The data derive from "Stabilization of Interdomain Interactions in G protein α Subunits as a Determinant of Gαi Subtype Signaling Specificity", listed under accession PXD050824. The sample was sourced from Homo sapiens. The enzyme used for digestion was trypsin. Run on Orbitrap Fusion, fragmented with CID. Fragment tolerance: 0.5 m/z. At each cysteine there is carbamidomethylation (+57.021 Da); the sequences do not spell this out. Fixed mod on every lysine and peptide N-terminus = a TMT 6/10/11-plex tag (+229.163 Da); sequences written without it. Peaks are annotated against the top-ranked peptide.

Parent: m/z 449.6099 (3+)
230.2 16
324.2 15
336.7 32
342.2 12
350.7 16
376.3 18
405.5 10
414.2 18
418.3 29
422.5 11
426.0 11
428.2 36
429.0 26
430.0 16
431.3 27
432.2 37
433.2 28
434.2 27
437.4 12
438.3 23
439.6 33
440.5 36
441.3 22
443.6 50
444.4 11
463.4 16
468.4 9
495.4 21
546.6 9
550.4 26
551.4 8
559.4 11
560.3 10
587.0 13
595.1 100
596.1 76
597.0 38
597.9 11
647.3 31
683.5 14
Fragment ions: 376.3 is y1 +K | 463.4 is y2 +S | 550.4 is y3 +S | 647.3 is y4 +P | 324.2 is y4(2+) | 432.2 is y6(2+) +QS | 350.7 is b4(2+) | 468.4 is b2-NH3 | 443.6 is prec-H2O(3+) | 551.4 is y3+i
Candidate: RVQSPSSK [very high]
Modified residues: only the fixed ones
Elemental formula: C52[13C]8H105N15[15N]2O17
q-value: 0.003
From protein: Mitoguardin 2 (MIGA2, Q7L4E1)
Observed mass: 1345.808 Da